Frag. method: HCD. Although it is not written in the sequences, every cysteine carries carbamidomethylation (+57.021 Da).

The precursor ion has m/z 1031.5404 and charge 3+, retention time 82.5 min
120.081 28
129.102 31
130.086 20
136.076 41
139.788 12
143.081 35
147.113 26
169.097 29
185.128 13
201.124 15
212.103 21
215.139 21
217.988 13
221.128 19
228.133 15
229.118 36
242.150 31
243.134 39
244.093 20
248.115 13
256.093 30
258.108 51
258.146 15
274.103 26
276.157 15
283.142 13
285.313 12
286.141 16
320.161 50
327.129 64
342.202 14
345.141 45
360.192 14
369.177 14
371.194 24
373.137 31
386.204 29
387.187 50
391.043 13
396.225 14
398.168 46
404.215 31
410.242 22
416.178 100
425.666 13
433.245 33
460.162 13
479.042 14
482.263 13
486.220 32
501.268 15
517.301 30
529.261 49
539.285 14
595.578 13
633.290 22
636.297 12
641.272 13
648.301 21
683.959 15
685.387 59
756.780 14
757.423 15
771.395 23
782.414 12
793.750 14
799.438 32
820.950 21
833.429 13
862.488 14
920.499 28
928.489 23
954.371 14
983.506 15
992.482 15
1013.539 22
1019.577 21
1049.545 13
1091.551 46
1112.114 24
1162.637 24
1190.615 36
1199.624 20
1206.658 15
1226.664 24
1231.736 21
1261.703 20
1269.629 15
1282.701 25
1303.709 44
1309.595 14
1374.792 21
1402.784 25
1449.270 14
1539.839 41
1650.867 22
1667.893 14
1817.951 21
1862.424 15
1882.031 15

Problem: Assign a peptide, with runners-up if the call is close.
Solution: AADSAILEVLQSNIQHVLVYENPALQEK (probable)

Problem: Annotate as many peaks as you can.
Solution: y1 +K 147.113; y2 +E 276.157; y3 +Q 404.215; y4 +L 517.301; y6 +PA 685.387; y7 +N 799.438; y8 +E 928.489; y9 +Y 1091.551; y10 +V 1190.615; y11 +L 1303.709; y12 +V 1402.784; y13 +H 1539.839; y14 +Q 1667.893; y19++ 1112.114; y22++ +LEV 1282.701; b2 +AA 143.081; b3 +D 258.108; b4 +S 345.141; b5 +A 416.178; b6 +I 529.261; b8 +LE 771.395; y1-H2O 129.102; y1-NH3 130.086; y2-H2O 258.146; y3-H2O 386.204; y3-NH3 387.187; y7-NH3 782.414; y14-NH3 1650.867; b4-H2O 327.129; b5-H2O 398.168; a6 501.268; internal PA 169.097; internal AI 185.128; internal EV-CO 201.124; internal NP 212.103; internal LE-CO 215.139; internal EV 229.118; internal LQ 242.150; internal LE 243.134; internal EN 244.093; internal ADS-H2O 256.093; internal ADS 274.103; internal NPA 283.142; internal LQE 371.194; internal NPAL 396.225; internal PALQ 410.242; internal PALQE 539.285; immonium Y 136.076

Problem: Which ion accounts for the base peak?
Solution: The annotation at m/z 416.178 is b5, which stands for the first 5 residues (AADSA), charge 1+.

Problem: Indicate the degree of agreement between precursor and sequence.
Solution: A theoretical m/z of 1031.5469 puts the error at -6.3 ppm.

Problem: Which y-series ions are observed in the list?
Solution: y1, y2, y3, y4, y6, y7, y8, y9, y10, y11, y12, y13, y14, y19 and y22.